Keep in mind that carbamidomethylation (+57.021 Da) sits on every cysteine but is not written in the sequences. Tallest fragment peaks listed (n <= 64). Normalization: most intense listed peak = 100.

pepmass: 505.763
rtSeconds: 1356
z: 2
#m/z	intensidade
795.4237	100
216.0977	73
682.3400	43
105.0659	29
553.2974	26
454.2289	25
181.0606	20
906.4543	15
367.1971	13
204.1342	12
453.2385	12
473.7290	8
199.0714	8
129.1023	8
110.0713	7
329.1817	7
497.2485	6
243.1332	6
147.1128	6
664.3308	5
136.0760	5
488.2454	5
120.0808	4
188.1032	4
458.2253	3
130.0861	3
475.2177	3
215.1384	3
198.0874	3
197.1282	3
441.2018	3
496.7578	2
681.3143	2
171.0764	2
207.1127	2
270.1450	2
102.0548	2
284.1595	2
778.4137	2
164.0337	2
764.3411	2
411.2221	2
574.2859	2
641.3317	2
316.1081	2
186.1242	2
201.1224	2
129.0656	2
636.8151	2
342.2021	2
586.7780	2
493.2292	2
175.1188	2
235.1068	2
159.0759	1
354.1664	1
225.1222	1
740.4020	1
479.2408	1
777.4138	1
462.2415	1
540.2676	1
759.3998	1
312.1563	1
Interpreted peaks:
147.1128 → y1+ +K
204.1342 → y2+ +G
367.1971 → y3+ +Y
454.2289 → y4+ +S
553.2974 → y5+ +V
682.3400 → y6+ +E
795.4237 → y7+ +L
462.2415 → y8++ +Q
216.0977 → b2+ +SQ
329.1817 → b3+ +L
458.2253 → b4+ +E
129.1023 → y1-H2O+
130.0861 → y1-NH3+
186.1242 → y2-H2O+
664.3308 → y6-H2O+
777.4138 → y7-H2O+
906.4543 → y8-NH3+
453.2385 → y8-H2O++
198.0874 → b2-H2O+
199.0714 → b2-NH3+
312.1563 → b3-NH3+
441.2018 → b4-NH3+
540.2676 → b5-NH3+
188.1032 → a2+
496.7578 → prec-H2O++
497.2485 → prec-NH3++
215.1384 → internal LE-CO
225.1222 → internal LE-H2O
243.1332 → internal LE
342.2021 → internal LEV
102.0548 → immonium E
136.0760 → immonium Y
Best match: SQLEVSYGK
Est. probability: 99%
PTMs: none; Chemical formula: C44H71N11O16; Theoretical neutral mass: 1009.5080 Da; Intensity explained: 76%; Bond coverage: 8 of 8; Neutral mass: 1009.511 Da; Termini: one end was not made by the enzyme; Order not fixed by the main ion series: none

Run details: Recorded for this sample: run type: standard; material: synthetic tryptic peptide pool. Acquired on Orbitrap Fusion ETD with HCD. The sample consists of synthetic peptides.